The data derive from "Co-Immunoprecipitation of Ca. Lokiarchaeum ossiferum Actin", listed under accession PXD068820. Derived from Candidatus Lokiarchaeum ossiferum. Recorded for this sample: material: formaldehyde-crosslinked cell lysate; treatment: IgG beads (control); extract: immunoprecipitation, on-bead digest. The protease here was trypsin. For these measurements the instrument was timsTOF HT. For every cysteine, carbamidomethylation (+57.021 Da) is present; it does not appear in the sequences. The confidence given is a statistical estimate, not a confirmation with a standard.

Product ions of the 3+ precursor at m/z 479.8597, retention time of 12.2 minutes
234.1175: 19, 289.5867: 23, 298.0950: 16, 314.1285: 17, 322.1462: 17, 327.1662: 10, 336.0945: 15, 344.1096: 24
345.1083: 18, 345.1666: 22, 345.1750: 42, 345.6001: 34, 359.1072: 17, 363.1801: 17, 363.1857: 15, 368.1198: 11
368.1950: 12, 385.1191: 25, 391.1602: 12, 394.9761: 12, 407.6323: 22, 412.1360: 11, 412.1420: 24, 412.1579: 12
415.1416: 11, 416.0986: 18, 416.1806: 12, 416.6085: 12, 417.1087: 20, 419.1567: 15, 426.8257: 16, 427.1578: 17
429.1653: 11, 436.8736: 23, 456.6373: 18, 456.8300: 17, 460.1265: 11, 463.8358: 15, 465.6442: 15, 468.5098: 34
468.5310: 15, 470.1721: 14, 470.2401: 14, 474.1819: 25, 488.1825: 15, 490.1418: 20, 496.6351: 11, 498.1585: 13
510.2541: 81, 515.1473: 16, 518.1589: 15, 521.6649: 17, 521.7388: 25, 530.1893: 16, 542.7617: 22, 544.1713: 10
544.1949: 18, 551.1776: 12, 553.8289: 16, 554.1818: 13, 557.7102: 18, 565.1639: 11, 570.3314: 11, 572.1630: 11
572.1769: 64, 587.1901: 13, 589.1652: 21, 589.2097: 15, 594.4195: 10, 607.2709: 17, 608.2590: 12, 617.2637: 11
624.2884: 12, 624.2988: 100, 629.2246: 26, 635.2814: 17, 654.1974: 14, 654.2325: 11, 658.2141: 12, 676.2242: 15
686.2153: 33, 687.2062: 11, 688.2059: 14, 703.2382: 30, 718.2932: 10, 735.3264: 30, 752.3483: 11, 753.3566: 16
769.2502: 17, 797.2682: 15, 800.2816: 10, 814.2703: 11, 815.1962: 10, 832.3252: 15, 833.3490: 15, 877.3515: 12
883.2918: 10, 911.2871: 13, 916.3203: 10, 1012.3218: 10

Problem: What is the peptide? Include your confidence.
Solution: CHNCNQNFESK [99%]

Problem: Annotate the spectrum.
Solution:
y3: 363.1857
y4: 510.2541
y5: 624.2988
y6: 752.3483
b2: 298.0950
b3: 412.1420
b4: 572.1769
b5: 686.2153
b6: 814.2703
b6^2: 407.6323
y3-H2O: 345.1750
y5-NH3: 607.2709
y6-NH3: 735.3264
b7-NH3: 911.2871
a4: 544.1713
a5: 658.2141
p-NH3^3: 474.1819
internal NFE: 391.1602
internal HNC: 412.1360

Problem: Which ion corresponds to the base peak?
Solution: What appears at m/z 624.2988 is y5, namely the last 5 residues (NFESK), charge 1+.

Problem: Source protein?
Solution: Uncharacterized protein (NEF87_002529, A0ABY6HUV7), residues 21 to 31.